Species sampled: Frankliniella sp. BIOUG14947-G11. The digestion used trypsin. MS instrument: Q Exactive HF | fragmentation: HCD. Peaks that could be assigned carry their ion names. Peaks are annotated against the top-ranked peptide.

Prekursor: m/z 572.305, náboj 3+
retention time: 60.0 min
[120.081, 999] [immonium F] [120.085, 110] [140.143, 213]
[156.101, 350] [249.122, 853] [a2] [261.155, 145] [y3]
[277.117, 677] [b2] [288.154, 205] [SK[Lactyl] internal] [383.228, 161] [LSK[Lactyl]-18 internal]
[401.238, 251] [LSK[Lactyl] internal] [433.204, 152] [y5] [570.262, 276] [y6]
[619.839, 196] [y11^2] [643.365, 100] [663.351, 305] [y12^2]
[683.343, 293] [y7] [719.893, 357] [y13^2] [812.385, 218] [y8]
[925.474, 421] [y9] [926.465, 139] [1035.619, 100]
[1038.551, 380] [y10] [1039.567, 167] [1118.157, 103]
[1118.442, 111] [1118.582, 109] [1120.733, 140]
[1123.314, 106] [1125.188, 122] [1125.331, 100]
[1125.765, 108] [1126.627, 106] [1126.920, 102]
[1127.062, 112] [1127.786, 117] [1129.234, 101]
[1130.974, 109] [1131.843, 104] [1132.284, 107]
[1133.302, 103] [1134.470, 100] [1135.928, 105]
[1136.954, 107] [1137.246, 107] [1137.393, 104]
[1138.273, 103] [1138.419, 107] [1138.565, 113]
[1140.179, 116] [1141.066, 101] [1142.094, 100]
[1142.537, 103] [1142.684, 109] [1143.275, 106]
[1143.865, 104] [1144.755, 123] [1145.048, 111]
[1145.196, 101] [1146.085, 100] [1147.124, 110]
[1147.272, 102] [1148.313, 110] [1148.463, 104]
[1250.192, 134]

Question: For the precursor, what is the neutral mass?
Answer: Using (m/z − 1.00728) × 3, the mass is 1713.893 Da.

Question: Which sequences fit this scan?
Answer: FELSK[Lactyl]LLELHGDGGK
How sure: 90%